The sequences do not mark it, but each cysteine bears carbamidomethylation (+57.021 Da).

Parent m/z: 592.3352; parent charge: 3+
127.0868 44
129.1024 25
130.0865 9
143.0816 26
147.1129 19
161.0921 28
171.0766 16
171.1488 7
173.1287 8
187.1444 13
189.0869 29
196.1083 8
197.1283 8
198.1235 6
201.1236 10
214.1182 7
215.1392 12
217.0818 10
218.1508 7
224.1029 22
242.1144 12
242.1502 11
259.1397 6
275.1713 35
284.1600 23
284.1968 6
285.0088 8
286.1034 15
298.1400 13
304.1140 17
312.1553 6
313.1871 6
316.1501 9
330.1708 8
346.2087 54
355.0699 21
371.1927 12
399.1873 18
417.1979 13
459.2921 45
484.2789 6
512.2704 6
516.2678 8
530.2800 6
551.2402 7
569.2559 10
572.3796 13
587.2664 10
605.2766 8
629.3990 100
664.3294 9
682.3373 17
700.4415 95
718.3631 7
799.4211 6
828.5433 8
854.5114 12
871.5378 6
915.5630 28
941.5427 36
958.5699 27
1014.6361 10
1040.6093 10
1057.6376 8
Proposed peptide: STLTDSLVSK[+43.0058]AGIIAGAK
Conf.: high, 90%
Competing matches: none
PTMs: carbamylation on K10 | Theoretical neutral mass: 1773.9836 Da | Mass error: +0.1 ppm | Matched intensity: 70% | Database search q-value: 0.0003 | From protein: Tr-type G domain-containing protein (DPMN_107685, A0A9D4K7C8) | Residues: 33-50 | Species: Dreissena polymorpha | Observed mass: 1773.984 Da
Labelled peaks: 147.1129: y1 | 218.1508: y2 | 275.1713: y3 | 346.2087: y4 | 459.2921: y5 | 572.3796: y6 | 629.3990: y7 | 700.4415: y8 | 871.5378: y9 | 958.5699: y10 | 1057.6376: y11 | 189.0869: b2 | 605.2766: b6 | 718.3631: b7 | 129.1024: y1-H2O | 130.0865: y1-NH3 | 201.1236: y2-NH3 | 854.5114: y9-NH3 | 941.5427: y10-NH3 | 1040.6093: y11-NH3 | 171.0766: b2-H2O | 284.1600: b3-H2O | 587.2664: b6-H2O | 799.4211: b8-H2O | 161.0921: a2 | 187.1444: internal TL-CO | 197.1283: internal TL-H2O | 215.1392: internal TL | 217.0818: internal TD | 242.1502: internal AGI | 259.1397: internal SK[+43.0058] | 284.1968: internal GII | 286.1034: internal TDS-H2O | 298.1400: internal DSL-H2O | 304.1140: internal TDS | 313.1871: internal IAGA | 316.1501: internal DSL | 417.1979: internal LTDS

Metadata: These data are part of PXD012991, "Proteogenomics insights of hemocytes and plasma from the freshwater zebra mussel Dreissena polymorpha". The biological source of the sample is Dreissena polymorpha. Digestion: trypsin. Instrument | Q Exactive.